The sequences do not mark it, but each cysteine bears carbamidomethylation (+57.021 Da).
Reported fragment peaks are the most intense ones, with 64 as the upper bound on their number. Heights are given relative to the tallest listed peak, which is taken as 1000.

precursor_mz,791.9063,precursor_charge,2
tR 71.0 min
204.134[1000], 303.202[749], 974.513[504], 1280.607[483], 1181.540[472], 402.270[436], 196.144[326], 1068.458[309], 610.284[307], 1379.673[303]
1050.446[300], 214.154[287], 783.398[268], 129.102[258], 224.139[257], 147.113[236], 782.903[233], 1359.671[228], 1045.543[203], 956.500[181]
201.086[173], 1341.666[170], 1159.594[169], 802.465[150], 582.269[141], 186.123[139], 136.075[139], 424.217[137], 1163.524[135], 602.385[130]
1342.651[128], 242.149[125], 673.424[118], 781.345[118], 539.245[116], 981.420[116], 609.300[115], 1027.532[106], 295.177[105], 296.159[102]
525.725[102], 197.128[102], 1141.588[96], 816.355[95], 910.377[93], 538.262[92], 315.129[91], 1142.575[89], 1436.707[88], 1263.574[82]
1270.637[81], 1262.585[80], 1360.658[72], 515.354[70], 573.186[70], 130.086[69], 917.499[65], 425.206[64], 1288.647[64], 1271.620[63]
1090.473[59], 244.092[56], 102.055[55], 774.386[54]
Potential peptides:
1. QIAENAGD[Dehydrated]EASIVVGK (prob. 70%)
2. QIAE[Dehydrated]NAGDEASIVVGK (prob. 10%)
3. another sequence or form (prob. 20%)
The fragments leave the site open.
Fragment ions (top candidate): y2 (204.134), y3 (303.202), b13 (1280.607), b12 (1181.540), y4 (402.270), b11 (1068.458), b6-17 (610.284), b14 (1379.673), b11-18 (1050.446), a2 (214.154), precursor-17^2+ (783.398), y1-18 (129.102), b2-18 (224.139), y1 (147.113), precursor-18^2+ (782.903), y10 (956.500), int AE (201.086), y14 (1341.666), y8 (802.465), y2-18 (186.123), b4-18 (424.217), b12-18 (1163.524), y6 (602.385), b2 (242.149), y7 (673.424), b8 (781.345), b5-17 (539.245), b10 (981.420), b6-18 (609.300), y11 (1027.532), b3-18 (295.177), b3-17 (296.159), y12 (1141.588), b5-18 (538.262), int AEN (315.129), b15 (1436.707), b13-17 (1263.574), y13 (1270.637), y5 (515.354), y1-17 (130.086), b4-17 (425.206), int EN (244.092), immonium E (102.055)

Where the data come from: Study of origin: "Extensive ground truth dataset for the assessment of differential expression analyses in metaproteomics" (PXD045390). Proteolytic enzyme: trypsin. These are HCD spectra acquired on Orbitrap Exploris 480.